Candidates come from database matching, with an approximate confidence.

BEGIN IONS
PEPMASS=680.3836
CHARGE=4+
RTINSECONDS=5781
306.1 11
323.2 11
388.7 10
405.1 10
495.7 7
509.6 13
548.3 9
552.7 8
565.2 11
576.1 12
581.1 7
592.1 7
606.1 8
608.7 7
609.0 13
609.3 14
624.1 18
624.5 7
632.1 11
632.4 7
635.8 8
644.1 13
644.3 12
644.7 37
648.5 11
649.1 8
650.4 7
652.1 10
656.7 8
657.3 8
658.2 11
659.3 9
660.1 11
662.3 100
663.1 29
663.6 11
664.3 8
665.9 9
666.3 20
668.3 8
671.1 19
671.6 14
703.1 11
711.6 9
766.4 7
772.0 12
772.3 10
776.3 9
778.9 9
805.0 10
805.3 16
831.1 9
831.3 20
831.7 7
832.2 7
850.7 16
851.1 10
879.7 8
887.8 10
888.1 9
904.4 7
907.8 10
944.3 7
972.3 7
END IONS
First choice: (tmtpro)-NMLLQNPQLAYALLQAQVVMR [0.99]
Calculated monoisotopic mass: 2717.5045 Da
Intensity explained: 15%
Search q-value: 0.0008
Matched peaks:
* 831.3 = y7
* 850.7 = y15++
* 703.1 = y6
* 632.1 = y5
* 306.1 = y2
* 405.1 = y3
* 907.8 = y16++
* 887.8 = b13++
* 776.3 = b4
* 904.4 = b5

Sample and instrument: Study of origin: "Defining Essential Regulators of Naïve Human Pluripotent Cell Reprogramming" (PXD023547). Sample origin: Homo sapiens. Dual cross-linking (DSG, formaldehyde), feeder depletion, nuclear chromatin sonication, anti-PCGF3+5 immunoprecipitation, on-bead trypsin digestion, TMT 16-plex labelling (qPLEX-RIME), Orbitrap Fusion Lumos LC-MS/MS; processed in Proteome Discoverer. The protein sample was treated with trypsin for digestion. Instrument: Orbitrap Fusion Lumos, CID. Low-resolution MS/MS; allow 0.5 m/z on fragment masses.